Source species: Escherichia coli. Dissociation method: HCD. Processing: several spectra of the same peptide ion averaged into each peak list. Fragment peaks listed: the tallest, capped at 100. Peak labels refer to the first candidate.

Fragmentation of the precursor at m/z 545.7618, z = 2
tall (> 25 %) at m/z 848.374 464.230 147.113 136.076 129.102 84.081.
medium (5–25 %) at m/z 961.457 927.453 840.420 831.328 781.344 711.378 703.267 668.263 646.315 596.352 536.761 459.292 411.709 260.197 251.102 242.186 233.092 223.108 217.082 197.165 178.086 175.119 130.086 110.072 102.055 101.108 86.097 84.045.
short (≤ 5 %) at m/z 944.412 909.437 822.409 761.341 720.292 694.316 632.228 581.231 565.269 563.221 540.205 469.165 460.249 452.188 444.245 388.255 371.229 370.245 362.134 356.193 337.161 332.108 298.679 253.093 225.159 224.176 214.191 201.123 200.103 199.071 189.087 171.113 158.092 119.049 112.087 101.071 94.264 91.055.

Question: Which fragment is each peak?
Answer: 147.113 y1; 260.197 y2; 388.255 y3; 459.292 y4; 596.352 y5; 298.679 y5^2+; 711.378 y6; 356.193 y6^2+; 840.420 y7; 927.453 y8; 464.230 y8^2+; 251.102 b2; 632.228 b5; 703.267 b6; 831.328 b7; 944.412 b8; 129.102 y1-H2O; 130.086 y1-NH3; 242.186 y2-H2O; 370.245 y3-H2O; 371.229 y3-NH3; 822.409 y7-H2O; 411.709 y7-H2O^2+; 909.437 y8-H2O; 233.092 b2-H2O; 362.134 b3-H2O; 223.108 a2; 536.761 precursor-H2O^2+; 189.087 internal-SE-CO; 199.071 internal-SE-H2O; 200.103 internal-AQ; 217.082 internal-SE; 253.093 internal-DH; 332.108 internal-SED; 337.161 internal-HAQ; 452.188 internal-DHAQ; 469.165 internal-SEDH; 84.045 E-H2O immonium; 84.081 K-NH3 immonium; 86.097 L/I immonium; 101.071 Q immonium; 101.108 K immonium; 102.055 E immonium; 110.072 H immonium; 136.076 Y immonium

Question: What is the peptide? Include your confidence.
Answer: YSEDHAQIK, probability 99%

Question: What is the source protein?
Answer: Malate:quinone oxidoreductase (mqo, P33940), residues 171 to 179.

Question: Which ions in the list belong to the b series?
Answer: b2, b5, b6, b7 and b8.

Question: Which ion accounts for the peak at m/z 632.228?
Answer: Assignment for m/z 632.228: b5, i.e. the first 5 residues (YSEDH), charge 1+.